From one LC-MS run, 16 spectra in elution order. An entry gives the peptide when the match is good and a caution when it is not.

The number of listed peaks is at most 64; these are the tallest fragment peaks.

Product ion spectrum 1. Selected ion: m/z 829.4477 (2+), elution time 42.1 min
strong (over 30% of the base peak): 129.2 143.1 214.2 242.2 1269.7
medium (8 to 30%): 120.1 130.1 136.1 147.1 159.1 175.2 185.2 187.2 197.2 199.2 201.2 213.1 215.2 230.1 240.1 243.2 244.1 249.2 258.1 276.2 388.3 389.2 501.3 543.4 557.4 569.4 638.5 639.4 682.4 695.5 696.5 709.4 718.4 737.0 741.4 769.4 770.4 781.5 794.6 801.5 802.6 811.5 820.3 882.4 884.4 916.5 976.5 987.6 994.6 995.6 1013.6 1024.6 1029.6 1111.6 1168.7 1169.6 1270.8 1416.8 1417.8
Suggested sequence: (+57.02)-IAFTGSTEVGHIIQK
Confidence: 0.70
Next best: anything else (prob. 0.30)
Interpreted peaks:
- 120.1: imm. F
- 129.2: y1-H2O
- 143.1: a1
- 147.1: y1
- 214.2: a2
- 242.2: b2
- 388.3: y3
- 389.2: b3
- 501.3: y4
- 638.5: y5
- 695.5: y6
- 696.5: y6 isotope
- 794.6: y7
- 820.3: prec-H2O++
- 1024.6: y9
- 1111.6: y10
- 1168.7: y11
- 1169.6: y11 isotope
- 1269.7: y12
- 1416.8: y13
- 1417.8: y13 isotope

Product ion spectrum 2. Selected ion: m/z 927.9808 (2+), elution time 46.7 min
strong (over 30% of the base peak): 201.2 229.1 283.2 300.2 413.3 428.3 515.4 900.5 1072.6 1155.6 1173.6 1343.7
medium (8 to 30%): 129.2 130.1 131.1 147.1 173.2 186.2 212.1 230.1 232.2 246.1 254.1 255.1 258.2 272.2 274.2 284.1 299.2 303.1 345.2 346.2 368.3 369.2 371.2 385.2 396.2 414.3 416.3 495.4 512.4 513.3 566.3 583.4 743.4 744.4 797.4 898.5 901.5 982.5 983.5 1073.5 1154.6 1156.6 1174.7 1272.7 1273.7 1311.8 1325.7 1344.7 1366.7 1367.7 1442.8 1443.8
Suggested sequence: (+57.02)-NGAIVAVTGDGVNDSPALK
Confidence: 0.35
Next best: anything else (prob. 0.65)
Interpreted peaks:
- 129.2: y1-H2O
- 147.1: y1
- 201.2: a2
- 212.1: b2-NH3
- 229.1: b2
- 272.2: a3
- 283.2: b3-NH3
- 300.2: b3
- 385.2: a4
- 396.2: b4-NH3
- 413.3: b4
- 414.3: b4 isotope
- 428.3: y4
- 495.4: b5-NH3
- 512.4: b5
- 513.3: b5 isotope
- 515.4: y5
- 566.3: b6-NH3
- 583.4: b6
- 744.4: y7
- 900.5: y9
- 901.5: y9 isotope
- 1072.6: y11
- 1073.5: y11 isotope
- 1173.6: y12
- 1174.7: y12 isotope
- 1272.7: y13
- 1273.7: y13 isotope
- 1325.7: y14-H2O
- 1343.7: y14
- 1344.7: y14 isotope
- 1442.8: y15
- 1443.8: y15 isotope

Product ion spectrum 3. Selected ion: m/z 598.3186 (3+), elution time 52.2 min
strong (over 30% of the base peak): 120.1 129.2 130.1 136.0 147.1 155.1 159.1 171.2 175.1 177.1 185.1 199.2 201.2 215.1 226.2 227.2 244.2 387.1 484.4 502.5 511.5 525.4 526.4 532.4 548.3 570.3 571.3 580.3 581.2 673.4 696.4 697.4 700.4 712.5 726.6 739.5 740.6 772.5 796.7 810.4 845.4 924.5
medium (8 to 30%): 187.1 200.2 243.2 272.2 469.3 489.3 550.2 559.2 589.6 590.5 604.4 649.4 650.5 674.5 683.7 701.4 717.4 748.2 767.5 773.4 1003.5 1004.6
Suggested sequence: (+57.02)-KGVLFAVPGAFTPGC(+57.02)SK
Confidence: 0.40
Next best: anything else (prob. 0.60)
Interpreted peaks:
- 120.1: imm. F
- 129.2: y1-H2O
- 147.1: y1
- 215.1: a2
- 243.2: b2
- 511.5: y10++
- 548.3: y5
- 649.4: y6
- 673.4: b6
- 700.4: b14++
- 717.4: y14-H2O++
- 726.6: y14++
- 772.5: b7
- 796.7: y7
- 924.5: y9
- 1003.5: y10-H2O

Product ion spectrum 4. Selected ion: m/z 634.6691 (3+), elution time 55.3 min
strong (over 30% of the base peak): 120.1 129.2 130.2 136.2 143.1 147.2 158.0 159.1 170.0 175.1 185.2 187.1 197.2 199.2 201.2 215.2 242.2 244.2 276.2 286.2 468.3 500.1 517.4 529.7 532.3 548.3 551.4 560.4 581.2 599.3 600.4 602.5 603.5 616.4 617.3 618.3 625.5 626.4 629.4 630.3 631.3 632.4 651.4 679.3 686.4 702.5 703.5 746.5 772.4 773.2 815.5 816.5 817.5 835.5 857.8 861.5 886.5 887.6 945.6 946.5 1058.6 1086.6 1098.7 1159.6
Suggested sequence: MRVAVEEAEALAASNLAR with an M+1 precursor
Confidence: 0.98
Elemental formula: C79H137N25O27S
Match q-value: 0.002
Interpreted peaks:
- 175.1: y1
- 560.4: y5
- 631.3: y6
- 686.4: b6
- 702.5: y7
- 703.5: y7 isotope
- 772.4: b15++
- 815.5: y8 or b7
- 886.5: y9 or b8
- 1086.6: y11 or b10

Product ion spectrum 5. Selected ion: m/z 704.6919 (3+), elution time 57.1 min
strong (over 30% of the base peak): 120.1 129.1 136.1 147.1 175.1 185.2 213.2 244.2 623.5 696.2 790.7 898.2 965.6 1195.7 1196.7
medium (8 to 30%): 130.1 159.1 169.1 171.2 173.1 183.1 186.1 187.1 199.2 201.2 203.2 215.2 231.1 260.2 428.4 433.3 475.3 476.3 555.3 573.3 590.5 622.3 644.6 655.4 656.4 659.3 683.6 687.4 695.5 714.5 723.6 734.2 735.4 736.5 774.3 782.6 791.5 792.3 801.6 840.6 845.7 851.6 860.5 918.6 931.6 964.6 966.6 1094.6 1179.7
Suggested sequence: FGLDVNTADFTGH(+57.02)ALALHR
Confidence: 0.35
Next best: FGLDVNTADFTGHALALH(+57.02)R (prob. 0.35); anything else (prob. 0.30)
Interpreted peaks (best match):
- 120.1: imm. F
- 175.1: y1
- 213.2: y3++
- 433.3: b4
- 590.5: y10++
- 683.6: y12++
- 734.2: y13++
- 790.7: y14++
- 840.6: y15++
- 898.2: y16++
- 931.6: y8
- 1179.7: y10

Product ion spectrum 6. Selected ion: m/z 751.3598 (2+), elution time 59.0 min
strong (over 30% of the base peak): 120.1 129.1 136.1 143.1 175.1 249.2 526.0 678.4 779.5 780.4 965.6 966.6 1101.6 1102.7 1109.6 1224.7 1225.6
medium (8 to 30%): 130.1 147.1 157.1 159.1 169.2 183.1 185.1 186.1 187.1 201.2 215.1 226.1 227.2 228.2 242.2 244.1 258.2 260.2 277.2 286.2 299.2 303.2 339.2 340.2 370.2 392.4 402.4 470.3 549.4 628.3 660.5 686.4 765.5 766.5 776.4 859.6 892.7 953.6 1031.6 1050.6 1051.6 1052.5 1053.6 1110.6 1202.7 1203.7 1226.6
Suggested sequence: LYDGSWTEFVQR with an M+1 precursor
Confidence: 0.99
Elemental formula: C69H97N17O21
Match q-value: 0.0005
Interpreted peaks:
- 120.1: imm. F
- 136.1: imm. Y
- 157.1: y1-H2O
- 159.1: imm. W
- 175.1: y1
- 249.2: a2
- 277.2: b2
- 286.2: y2-NH3
- 303.2: y2
- 402.4: y3
- 549.4: y4
- 660.5: y5-H2O
- 678.4: y5
- 779.5: y6
- 780.4: y6 isotope
- 965.6: y7
- 966.6: y7 isotope
- 1052.5: y8
- 1109.6: y9
- 1110.6: y9 isotope
- 1224.7: y10
- 1225.6: y10 isotope

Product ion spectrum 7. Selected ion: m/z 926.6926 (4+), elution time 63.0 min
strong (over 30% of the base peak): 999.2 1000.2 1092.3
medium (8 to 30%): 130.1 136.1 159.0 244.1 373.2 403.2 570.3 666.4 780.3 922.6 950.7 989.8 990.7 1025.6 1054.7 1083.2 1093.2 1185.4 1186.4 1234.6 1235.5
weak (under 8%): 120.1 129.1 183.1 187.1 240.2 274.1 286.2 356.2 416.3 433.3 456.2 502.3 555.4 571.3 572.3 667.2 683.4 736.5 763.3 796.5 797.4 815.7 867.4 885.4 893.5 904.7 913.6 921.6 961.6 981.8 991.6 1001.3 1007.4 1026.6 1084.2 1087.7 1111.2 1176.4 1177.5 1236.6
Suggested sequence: SGEEVDYSTGPIVWGEPGTNGQHAFYQLIHQGTK with an M+1 precursor
Confidence: 0.90
Next best: SGEEVDYSTGPIVWGEPGTN(+0.98)GQHAFYQLIHQGTK (prob. 0.05)
Elemental formula: C165H240N44O54
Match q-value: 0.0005
Interpreted peaks (best match):
- 120.1: imm. F
- 129.1: y1-H2O
- 130.1: y1-NH3
- 136.1: imm. Y
- 159.0: imm. W
- 274.1: b3
- 403.2: b4
- 416.3: y4-NH3
- 433.3: y4
- 502.3: b5
- 570.3: y5
- 571.3: y5 isotope
- 666.4: y6-NH3 or y18+++
- 683.4: y6
- 780.3: b7
- 796.5: y7
- 867.4: b8
- 950.7: y17++
- 999.2: y18++
- 1007.4: b10-H2O
- 1054.7: y19-H2O++
- 1083.2: y20-H2O++
- 1087.7: y9
- 1092.3: y20++
- 1185.4: y21++
- 1234.6: y10 or y22++
- 1235.5: b12
- 1236.6: b12 isotope

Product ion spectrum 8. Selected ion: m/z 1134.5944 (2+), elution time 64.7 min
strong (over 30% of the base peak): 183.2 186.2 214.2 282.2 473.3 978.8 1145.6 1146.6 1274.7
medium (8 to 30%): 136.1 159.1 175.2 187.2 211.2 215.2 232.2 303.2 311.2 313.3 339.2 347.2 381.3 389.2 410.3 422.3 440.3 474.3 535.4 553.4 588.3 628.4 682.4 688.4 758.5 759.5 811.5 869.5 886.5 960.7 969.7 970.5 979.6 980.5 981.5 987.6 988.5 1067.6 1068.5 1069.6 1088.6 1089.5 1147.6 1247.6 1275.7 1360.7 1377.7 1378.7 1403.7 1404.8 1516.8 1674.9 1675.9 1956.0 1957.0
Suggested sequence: (+57.02)-GVVPLAGTLEEGTTQGLDGLAGR
Confidence: 0.65
Next best: anything else (prob. 0.35)
Interpreted peaks:
- 175.2: y1
- 186.2: a2
- 214.2: b2
- 232.2: y2
- 303.2: y3
- 313.3: b3
- 410.3: b4
- 473.3: y5
- 474.3: y5 isotope
- 588.3: y6
- 758.5: y8
- 759.5: y8 isotope
- 869.5: y9-NH3
- 886.5: y9
- 978.8: y20++
- 987.6: y10
- 988.5: y10 isotope
- 1088.6: y11
- 1089.5: y11 isotope
- 1145.6: y12
- 1146.6: y12 isotope
- 1274.7: y13
- 1275.7: y13 isotope
- 1403.7: y14
- 1404.8: y14 isotope
- 1516.8: y15
- 1674.9: y17
- 1675.9: y17 isotope
- 1956.0: y20
- 1957.0: y20 isotope

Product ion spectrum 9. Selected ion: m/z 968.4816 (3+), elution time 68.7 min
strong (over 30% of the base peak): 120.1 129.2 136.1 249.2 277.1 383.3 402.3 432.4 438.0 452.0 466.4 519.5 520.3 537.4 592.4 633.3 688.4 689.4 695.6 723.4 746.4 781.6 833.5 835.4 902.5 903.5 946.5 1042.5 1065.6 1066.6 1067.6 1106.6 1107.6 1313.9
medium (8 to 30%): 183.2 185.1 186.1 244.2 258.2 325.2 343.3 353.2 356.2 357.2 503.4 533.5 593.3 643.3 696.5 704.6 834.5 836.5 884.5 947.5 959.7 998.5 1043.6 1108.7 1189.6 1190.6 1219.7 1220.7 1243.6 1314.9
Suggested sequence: FEPPIFHPNVYPSGTIC(+57.02)LSLLDEEK with an M+1 precursor
Confidence: 0.90
Elemental formula: C134H200N30O40S
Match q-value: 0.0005
Interpreted peaks:
- 120.1: imm. F
- 129.2: y1-H2O
- 136.1: imm. Y
- 249.2: a2
- 258.2: y2-H2O
- 277.1: b2
- 356.2: b3-H2O
- 357.2: b3-NH3 or b6-H2O++
- 520.3: y4
- 633.3: y5
- 746.4: y6
- 781.6: y14++
- 833.5: y7
- 834.5: y7 isotope
- 946.5: y8
- 947.5: y8 isotope
- 1106.6: y9
- 1107.6: y9 isotope
- 1219.7: y10
- 1313.9: y23++

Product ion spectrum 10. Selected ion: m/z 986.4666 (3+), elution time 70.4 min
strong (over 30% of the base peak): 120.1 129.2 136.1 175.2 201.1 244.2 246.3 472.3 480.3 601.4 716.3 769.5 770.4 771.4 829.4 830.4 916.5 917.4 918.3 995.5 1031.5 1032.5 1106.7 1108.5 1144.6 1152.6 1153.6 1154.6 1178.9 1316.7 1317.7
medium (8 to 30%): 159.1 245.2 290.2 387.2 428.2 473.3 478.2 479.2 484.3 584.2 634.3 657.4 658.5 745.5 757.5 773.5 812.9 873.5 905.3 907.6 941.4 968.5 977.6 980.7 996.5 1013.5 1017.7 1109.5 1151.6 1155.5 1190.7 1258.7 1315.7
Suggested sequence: YPNKYESIISTLC(+57.02)ENLDSLDEPEAR with an M+1 precursor
Confidence: 0.99
Elemental formula: C127H198N32O47S
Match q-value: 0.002
Interpreted peaks:
- 136.1: imm. Y
- 175.2: y1
- 246.3: y2
- 472.3: y4
- 584.2: y5-NH3
- 601.4: y5
- 716.3: y6
- 829.4: y7
- 916.5: y8
- 917.4: y8 isotope
- 977.6: b8-H2O
- 995.5: b8
- 996.5: b8 isotope
- 1013.5: y9-H2O
- 1031.5: y9
- 1032.5: y9 isotope
- 1108.5: b9
- 1109.5: b9 isotope
- 1144.6: y10
- 1178.9: b20++
- 1258.7: y11

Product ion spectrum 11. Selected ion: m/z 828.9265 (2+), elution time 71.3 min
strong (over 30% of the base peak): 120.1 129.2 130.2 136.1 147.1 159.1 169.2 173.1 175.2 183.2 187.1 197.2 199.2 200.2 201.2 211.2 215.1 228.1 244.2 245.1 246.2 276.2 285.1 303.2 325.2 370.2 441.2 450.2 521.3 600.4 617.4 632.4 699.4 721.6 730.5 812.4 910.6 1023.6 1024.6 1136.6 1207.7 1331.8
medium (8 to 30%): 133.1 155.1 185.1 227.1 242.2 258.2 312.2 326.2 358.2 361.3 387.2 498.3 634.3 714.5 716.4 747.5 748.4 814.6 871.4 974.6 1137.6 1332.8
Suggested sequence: (+57.02)-STGFALIYDSLDAVK
Confidence: 0.65
Next best: anything else (prob. 0.35)
Interpreted peaks:
- 120.1: imm. F
- 129.2: y1-H2O
- 136.1: imm. Y
- 147.1: y1
- 228.1: b2-H2O or y2-H2O
- 285.1: b3-H2O
- 303.2: b3
- 450.2: b4
- 521.3: b5
- 632.4: y6
- 634.3: b6
- 747.5: y7 or b7
- 910.6: y8
- 1023.6: y9
- 1024.6: y9 isotope
- 1136.6: y10
- 1137.6: y10 isotope
- 1207.7: y11

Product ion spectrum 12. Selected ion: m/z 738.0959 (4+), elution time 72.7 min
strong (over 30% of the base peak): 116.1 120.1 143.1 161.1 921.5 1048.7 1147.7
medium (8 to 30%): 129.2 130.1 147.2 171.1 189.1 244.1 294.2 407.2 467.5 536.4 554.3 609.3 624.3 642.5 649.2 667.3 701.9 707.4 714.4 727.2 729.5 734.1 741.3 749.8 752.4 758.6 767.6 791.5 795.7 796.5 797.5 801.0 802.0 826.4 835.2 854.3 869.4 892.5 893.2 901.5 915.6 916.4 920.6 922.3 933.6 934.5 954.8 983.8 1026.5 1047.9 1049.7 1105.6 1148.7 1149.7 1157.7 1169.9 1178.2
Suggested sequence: STSGNTH(+57.02)LGGEDFDNNVVDHFIELFK
Confidence: 0.30
Next best: STSGNTHLGGED(+57.02)FDNNVVDHFIELFK (prob. 0.25); STSGNTHLGGEDFD(+57.02)NNVVDHFIELFK (prob. 0.10); STSGNTHLGGE(+57.02)DFDNNVVDHFIELFK (prob. 0.10); anything else (prob. 0.25)
Interpreted peaks (best match):
- 120.1: imm. F
- 129.2: y1-H2O
- 130.1: y1-NH3
- 147.2: y1
- 161.1: a2
- 171.1: b2-H2O
- 189.1: b2
- 294.2: y2
- 407.2: y3
- 467.5: y7++
- 536.4: y4
- 729.5: b14-H2O++
- 795.7: y13++ or b15++
- 796.5: y6
- 921.5: y24+++
- 933.6: y7
- 1047.9: y18++
- 1048.7: y8
- 1049.7: y8 isotope
- 1147.7: y9
- 1148.7: y9 isotope

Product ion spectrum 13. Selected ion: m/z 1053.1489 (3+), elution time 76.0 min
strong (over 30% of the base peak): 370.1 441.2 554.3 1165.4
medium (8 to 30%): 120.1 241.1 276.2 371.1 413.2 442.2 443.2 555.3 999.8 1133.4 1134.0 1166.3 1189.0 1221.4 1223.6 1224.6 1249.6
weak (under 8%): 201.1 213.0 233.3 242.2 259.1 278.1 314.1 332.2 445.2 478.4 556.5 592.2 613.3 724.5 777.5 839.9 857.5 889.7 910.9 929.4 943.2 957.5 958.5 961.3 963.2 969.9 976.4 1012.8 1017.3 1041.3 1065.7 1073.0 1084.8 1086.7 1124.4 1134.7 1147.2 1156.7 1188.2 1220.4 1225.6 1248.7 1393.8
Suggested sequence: C(+39.99)PEALFQPSFLGM(+15.99)ESAGIHETTYNSIMK
Confidence: 0.70
Next best: anything else (prob. 0.30)
Interpreted peaks:
- 120.1: imm. F
- 213.0: a2
- 241.1: b2
- 278.1: y2
- 370.1: b3
- 371.1: b3 isotope
- 413.2: a4
- 441.2: b4
- 442.2: b4 isotope
- 478.4: y4
- 554.3: b5
- 555.3: b5 isotope
- 592.2: y5
- 943.2: y17++
- 957.5: y8
- 958.5: y8 isotope
- 1073.0: y19++
- 1165.4: y21++
- 1223.6: y10
- 1224.6: y10 isotope
- 1393.8: y12

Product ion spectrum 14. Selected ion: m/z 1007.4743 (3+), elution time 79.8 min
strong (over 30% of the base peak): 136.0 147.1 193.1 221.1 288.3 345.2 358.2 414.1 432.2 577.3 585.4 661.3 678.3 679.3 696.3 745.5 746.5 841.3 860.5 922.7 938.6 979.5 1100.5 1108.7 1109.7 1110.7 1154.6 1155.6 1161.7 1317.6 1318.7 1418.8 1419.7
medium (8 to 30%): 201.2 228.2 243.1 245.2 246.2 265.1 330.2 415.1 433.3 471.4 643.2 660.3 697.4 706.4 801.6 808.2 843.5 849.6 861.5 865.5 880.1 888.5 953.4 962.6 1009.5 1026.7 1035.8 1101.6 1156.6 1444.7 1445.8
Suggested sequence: GYEENLDELLNDAVFDEDHDELVVVK with an M+1 precursor
Confidence: 0.90
Next best: GYEENLDELLN(+0.98)DAVFDEDHDELVVVK (prob. 0.05)
Elemental formula: C132H199N31O50
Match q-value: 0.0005
Interpreted peaks (best match):
- 136.0: imm. Y
- 147.1: y1
- 193.1: a2
- 221.1: b2
- 228.2: y2-H2O
- 246.2: y2
- 345.2: y3
- 577.3: y15+++
- 706.4: b6
- 801.6: y7
- 808.2: y14++
- 865.5: y15++
- 922.7: y16++
- 938.6: y8
- 1026.7: y18-H2O++
- 1035.8: y18++
- 1100.5: y19++
- 1444.7: y12
- 1445.8: y12 isotope

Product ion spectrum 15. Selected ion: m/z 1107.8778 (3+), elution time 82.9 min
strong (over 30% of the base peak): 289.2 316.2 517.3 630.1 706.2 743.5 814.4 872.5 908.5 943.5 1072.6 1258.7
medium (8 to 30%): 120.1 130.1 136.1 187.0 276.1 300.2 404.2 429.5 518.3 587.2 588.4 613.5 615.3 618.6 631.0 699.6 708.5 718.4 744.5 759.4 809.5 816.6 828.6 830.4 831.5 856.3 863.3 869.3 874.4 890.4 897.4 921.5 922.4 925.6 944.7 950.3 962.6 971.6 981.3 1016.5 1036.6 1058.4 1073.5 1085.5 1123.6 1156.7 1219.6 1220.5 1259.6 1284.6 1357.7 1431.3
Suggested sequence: DAEIADSKADLEVIEGLGFQM(+15.99)EEALILDNR with an M+1 precursor
Confidence: 0.99
Elemental formula: C142H230N36O53S
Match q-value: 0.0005
Interpreted peaks:
- 120.1: imm. F
- 187.0: b2
- 289.2: y2
- 316.2: b3
- 404.2: y3
- 517.3: y4
- 518.3: y4 isotope
- 615.3: b6
- 630.1: b12++
- 743.5: y6
- 744.5: y6 isotope
- 814.4: y7
- 830.4: b8
- 831.5: b8 isotope
- 925.6: y8-H2O
- 943.5: y8
- 944.7: y8 isotope
- 1016.5: b10
- 1072.6: y9
- 1073.5: y9 isotope
- 1219.6: y10
- 1220.5: y10 isotope
- 1258.7: b12
- 1259.6: b12 isotope
- 1357.7: b13

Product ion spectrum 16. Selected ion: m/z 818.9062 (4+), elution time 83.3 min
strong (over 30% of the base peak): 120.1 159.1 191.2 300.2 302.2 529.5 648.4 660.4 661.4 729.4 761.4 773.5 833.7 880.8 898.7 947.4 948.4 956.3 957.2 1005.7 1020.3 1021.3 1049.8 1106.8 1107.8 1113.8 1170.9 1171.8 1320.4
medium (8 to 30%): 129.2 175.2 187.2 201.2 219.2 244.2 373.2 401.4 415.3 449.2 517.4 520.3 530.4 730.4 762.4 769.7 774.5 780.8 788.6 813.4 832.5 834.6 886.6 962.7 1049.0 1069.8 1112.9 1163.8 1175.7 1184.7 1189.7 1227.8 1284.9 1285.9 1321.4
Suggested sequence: KAFDDAIADLDSVDEEGYKDSTLIMQLLR with an M+1 precursor
Confidence: 0.99
Elemental formula: C142H227N35O51S
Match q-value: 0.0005
Interpreted peaks:
- 120.1: imm. F
- 175.2: y1
- 201.2: y3++
- 401.4: y3
- 529.5: y4
- 648.4: b6
- 660.4: y5
- 661.4: y5 isotope
- 761.4: b7
- 762.4: b7 isotope
- 769.7: y13++
- 773.5: y6
- 774.5: y6 isotope
- 832.5: b8
- 886.6: y7
- 898.7: y15++
- 947.4: b9
- 948.4: b9 isotope
- 956.3: y16++
- 1005.7: y17++
- 1049.0: y18++ or y28+++
- 1106.8: y19++
- 1175.7: b11
- 1184.7: b22-H2O++
- 1189.7: y10

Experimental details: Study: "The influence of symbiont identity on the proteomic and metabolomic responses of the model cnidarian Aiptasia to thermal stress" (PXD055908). The sample under study is from Exaiptasia diaphana. Sample conditions: material: host tissue fraction (symbionts removed). Proteolysis was carried out with trypsin. Fragmentation by HCD; spectra measured on Orbitrap Fusion Lumos. Expect fragment mass errors of up to 0.5 m/z.